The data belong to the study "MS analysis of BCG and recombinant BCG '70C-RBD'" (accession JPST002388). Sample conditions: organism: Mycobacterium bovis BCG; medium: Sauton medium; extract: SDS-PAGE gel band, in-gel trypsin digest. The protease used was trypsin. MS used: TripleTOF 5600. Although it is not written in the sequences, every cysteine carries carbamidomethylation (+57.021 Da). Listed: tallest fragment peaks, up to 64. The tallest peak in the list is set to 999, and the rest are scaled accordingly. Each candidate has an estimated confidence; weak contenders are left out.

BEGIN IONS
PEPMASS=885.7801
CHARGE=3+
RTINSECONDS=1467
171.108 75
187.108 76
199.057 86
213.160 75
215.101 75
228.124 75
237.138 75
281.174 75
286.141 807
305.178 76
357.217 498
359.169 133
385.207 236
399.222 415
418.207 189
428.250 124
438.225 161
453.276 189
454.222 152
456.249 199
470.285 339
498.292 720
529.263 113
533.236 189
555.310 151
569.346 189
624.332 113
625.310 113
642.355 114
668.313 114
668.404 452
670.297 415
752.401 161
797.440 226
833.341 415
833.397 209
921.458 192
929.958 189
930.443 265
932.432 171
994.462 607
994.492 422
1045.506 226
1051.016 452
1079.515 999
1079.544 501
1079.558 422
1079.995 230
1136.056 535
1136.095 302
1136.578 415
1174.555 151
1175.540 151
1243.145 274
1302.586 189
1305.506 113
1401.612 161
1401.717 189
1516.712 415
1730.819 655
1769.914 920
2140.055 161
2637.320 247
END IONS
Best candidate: VADVLGIEQTIDVQELVYHDQDR
Match probability: 99%
Next best: none found
Elemental formula: C115H183N31O41
Precursor error: -0.1 ppm
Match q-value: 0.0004
Observed mass: 2654.318 Da
Residues whose order the peaks leave open: V1-D3, T10-I11, D12-V13, Q21-R23
Fragment ions: y3 at 418.207 | y4 at 533.236 | y5 at 670.297 | y6 at 833.341 | y7 at 932.432 | y8 at 1045.506 | y9 at 1174.555 | y10 at 1302.586 | y12 at 1516.712 | y14 at 1730.819 | y15++ at 929.958 | y16++ at 994.462 | y17++ at 1051.016 | y18++ at 1079.515 | y19++ at 1136.056 | b3 at 286.141 | b4 at 385.207 | b5 at 498.292 | b6 at 555.310 | b7 at 668.404 | b8 at 797.440 | y18-H2O at 2140.055 | internal DV-CO at 187.108 | internal VL at 213.160 | internal DV at 215.101 | internal ADVL at 399.222